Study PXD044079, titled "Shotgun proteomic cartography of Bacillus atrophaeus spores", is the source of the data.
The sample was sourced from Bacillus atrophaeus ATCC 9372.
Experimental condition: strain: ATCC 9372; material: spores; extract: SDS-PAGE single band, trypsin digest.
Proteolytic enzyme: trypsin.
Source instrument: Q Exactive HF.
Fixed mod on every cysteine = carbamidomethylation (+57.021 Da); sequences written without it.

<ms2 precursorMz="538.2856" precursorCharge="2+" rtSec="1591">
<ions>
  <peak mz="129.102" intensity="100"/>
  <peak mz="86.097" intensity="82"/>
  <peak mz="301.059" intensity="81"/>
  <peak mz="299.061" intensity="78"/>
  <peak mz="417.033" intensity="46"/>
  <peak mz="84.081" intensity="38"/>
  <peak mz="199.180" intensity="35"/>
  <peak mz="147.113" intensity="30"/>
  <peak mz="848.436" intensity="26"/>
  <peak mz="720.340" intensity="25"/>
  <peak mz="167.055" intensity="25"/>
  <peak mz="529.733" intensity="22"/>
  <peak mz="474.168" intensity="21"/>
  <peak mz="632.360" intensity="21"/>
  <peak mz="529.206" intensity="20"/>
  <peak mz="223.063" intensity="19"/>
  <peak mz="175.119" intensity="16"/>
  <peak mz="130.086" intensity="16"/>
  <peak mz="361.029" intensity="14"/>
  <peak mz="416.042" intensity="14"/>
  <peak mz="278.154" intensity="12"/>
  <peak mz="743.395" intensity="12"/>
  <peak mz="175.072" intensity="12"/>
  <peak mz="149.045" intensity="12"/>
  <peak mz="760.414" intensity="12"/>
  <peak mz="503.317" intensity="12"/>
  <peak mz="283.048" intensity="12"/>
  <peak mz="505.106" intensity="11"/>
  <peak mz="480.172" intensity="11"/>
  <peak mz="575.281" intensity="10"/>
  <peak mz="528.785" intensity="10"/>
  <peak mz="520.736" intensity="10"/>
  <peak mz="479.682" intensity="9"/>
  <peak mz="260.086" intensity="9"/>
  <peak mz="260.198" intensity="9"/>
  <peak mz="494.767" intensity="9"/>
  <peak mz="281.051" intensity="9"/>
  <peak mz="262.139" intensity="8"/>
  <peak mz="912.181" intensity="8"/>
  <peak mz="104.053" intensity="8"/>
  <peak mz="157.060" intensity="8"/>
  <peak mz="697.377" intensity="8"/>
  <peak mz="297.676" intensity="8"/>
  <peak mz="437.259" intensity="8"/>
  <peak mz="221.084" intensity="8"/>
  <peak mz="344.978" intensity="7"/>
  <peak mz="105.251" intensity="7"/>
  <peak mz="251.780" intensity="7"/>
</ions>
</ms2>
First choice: SDLQEIKDK (very high)
Modifications: none
Chemical formula: C45H78N12O18
Monoisotopic mass: 1074.5557 Da
Error: +0.9 ppm
Intensity explained: 36%
Bonds covered: 7 of 8
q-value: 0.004
Order not fixed by the main ion series: I6-K7
Assigned peaks: {"84.081": "K-NH3 immonium", "86.097": "L/I immonium", "129.102": "y1-H2O", "130.086": "y1-NH3", "147.113": "y1", "175.072": "a2", "262.139": "y2", "437.259": "y7^2+", "494.767": "y8^2+", "503.317": "y4", "632.360": "y5", "743.395": "y6-NH3", "760.414": "y6"}